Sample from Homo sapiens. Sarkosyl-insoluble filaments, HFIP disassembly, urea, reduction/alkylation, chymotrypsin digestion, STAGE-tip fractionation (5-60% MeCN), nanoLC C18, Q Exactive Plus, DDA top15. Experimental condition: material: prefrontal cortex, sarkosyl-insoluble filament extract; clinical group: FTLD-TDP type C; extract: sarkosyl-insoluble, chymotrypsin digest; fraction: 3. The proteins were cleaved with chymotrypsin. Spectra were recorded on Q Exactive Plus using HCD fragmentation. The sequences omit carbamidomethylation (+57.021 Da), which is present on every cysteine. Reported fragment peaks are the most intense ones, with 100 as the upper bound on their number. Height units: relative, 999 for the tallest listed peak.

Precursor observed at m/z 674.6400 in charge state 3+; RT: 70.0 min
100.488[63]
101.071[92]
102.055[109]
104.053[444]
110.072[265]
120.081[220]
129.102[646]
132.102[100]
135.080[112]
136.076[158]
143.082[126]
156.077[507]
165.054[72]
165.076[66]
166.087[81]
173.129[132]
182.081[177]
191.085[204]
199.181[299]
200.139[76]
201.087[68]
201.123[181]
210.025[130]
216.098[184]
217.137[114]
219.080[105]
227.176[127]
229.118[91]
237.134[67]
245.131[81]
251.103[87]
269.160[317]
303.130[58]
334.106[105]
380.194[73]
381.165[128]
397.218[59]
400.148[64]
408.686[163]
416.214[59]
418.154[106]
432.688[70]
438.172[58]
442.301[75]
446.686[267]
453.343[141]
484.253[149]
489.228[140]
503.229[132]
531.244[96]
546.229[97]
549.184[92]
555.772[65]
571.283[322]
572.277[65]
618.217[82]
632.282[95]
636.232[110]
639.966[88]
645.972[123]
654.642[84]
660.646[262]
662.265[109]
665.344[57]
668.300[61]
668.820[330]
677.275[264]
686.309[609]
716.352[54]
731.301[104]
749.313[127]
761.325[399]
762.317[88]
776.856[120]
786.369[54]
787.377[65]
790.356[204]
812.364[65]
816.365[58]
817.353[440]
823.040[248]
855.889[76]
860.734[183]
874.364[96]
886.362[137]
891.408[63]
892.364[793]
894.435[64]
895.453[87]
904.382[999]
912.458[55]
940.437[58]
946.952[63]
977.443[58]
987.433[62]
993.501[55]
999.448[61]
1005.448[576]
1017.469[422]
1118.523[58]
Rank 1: SQKGCAEMIISMDSSQIH (prob. 99%)
Mods: only the fixed ones
Formula: C81H136N24O30S3
Monoisotopic mass: 2020.9016 Da
Explained intensity: 57%
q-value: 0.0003
Organism: Homo sapiens
Measured neutral mass: 2020.898 Da
Termini: one end was not made by the enzyme
Residues whose order the peaks leave open: S1-Q2, K3-A6
Peak assignments:
* 156.077 = y1 +H
* 269.160 = y2 +I
* 397.218 = y3 +Q
* 484.253 = y4 +S
* 571.283 = y5 +S
* 686.309 = y6 +D
* 817.353 = y7 +M
* 904.382 = y8 +S
* 1017.469 = y9 +I
* 216.098 = b2 +SQ
* 632.282 = b6
* 761.325 = b7 +E
* 381.165 = b7 2+
* 892.364 = b8 +M
* 446.686 = b8 2+
* 1005.448 = b9 +I
* 503.229 = b9 2+
* 1118.523 = b10 +I
* 380.194 = y3-NH3
* 668.300 = y6-H2O
* 999.448 = y9-H2O
* 438.172 = b8-NH3 2+
* 987.433 = b9-H2O
* 173.129 = IS-CO internal
* 191.085 = SM-CO internal
* 199.181 = II-CO internal
* 201.087 = AE internal
* 201.123 = IS internal
* 217.137 = MI-CO internal
* 219.080 = SM internal
* 227.176 = II internal
* 245.131 = MI internal
* 303.130 = SSQ internal
* 334.106 = SMD internal
* 416.214 = SSQI internal
* 418.154 = DSSQ internal
* 101.071 = imm Q
* 102.055 = imm E
* 104.053 = imm M
* 110.072 = imm H